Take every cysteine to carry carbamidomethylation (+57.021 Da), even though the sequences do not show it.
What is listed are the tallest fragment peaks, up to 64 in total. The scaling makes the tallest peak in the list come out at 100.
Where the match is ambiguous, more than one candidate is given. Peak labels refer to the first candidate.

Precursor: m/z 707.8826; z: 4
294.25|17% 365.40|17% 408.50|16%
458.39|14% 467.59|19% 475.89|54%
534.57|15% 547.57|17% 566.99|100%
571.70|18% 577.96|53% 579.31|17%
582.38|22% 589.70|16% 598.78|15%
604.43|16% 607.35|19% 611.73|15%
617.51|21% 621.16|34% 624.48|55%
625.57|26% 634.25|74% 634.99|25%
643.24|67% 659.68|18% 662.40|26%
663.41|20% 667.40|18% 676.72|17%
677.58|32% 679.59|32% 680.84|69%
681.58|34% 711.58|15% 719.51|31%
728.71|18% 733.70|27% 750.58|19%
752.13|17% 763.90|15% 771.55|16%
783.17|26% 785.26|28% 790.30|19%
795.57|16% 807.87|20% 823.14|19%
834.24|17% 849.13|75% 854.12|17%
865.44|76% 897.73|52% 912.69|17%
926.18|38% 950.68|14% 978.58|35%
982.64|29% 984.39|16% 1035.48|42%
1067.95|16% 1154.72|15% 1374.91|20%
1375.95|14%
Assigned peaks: 294.25 [y2], 634.25 [y5], 733.70 [y6], 624.48 [y11(2+)], 728.71 [y13(2+)], 785.26 [y14(2+)], 897.73 [y16(2+)], 926.18 [y17(2+)], 982.64 [y18(2+)], 1067.95 [y20(2+)], 582.38 [b5], 865.44 [b8], 978.58 [b9], 1035.48 [b10], 984.39 [b19(2+)], 566.99 [b11(2+) or y10(2+)], 849.13 [y15(2+) or b16(2+)]
Leading candidate: GEEEHLGILGPQLHADVGDKVNIIFK
Conf.: good, 90%
Mods: none
Calculated monoisotopic mass: 2827.4868 Da
Matched intensity: 40%
Bond coverage: 12 of 25
Precursor neutral mass: 2827.501 Da

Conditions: This sample is of Ovis aries origin. The sample: strain: Ile-de-France; material: granulosa cells from preovulatory follicles; fraction: gel band 1. The peptides result from digestion with trypsin. Analysis was carried out on LTQ Orbitrap Velos. Fragment tolerance: 0.5 m/z.